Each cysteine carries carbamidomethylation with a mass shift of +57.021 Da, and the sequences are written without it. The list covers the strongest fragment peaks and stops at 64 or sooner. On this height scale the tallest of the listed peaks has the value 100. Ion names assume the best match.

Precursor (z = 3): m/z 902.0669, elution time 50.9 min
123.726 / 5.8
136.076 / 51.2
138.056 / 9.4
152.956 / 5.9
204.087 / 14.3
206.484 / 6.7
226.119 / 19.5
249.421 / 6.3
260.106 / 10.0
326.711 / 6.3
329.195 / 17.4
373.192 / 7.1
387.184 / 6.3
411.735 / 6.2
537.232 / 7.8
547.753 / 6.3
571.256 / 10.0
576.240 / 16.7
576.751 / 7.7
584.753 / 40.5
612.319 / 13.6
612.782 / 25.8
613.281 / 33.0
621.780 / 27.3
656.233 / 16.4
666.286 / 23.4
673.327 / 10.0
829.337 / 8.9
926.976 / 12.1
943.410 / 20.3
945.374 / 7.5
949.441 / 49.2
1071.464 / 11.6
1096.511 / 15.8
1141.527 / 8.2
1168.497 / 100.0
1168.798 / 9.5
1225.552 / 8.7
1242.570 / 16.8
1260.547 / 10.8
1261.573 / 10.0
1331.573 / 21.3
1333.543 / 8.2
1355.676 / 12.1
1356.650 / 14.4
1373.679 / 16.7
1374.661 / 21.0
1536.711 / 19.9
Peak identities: imm(Y) at 136.076; int(PQ) at 226.119; b2 at 260.106; b3 at 373.192; y4 at 537.232; b10-H2O 2+ at 571.256; y9-NH3 2+ at 576.240; y9 2+ at 584.753; b11-H2O 2+ at 621.780; y5 at 666.286; y6 at 829.337; b10-H2O at 1141.527; y9 at 1168.497; b11-H2O at 1242.570; b11 at 1260.547; y10 at 1331.573; b12-NH3 at 1356.650; b12 at 1373.679; b13 at 1536.711
Potential peptides: {"MQIYHGNVDTTLYPQNYEETCK": "90%"}
Monoisotopic mass: 2703.1945 Da; Precursor error: -5.8 ppm; Bonds covered: 8 of 21; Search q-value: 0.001; Taxon: Aspergillus oryzae; Order not fixed by the main ion series: M1-Q2, Y4-T11, P14-N16, E19-K22

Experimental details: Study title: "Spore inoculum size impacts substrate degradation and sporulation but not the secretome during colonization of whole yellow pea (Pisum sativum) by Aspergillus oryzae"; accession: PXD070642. Species in the dataset: Lathyrus oleraceus and Aspergillus oryzae RIB40. Enzymatic digestion was performed using trypsin. Mass spectrometer used: Orbitrap Exploris 480.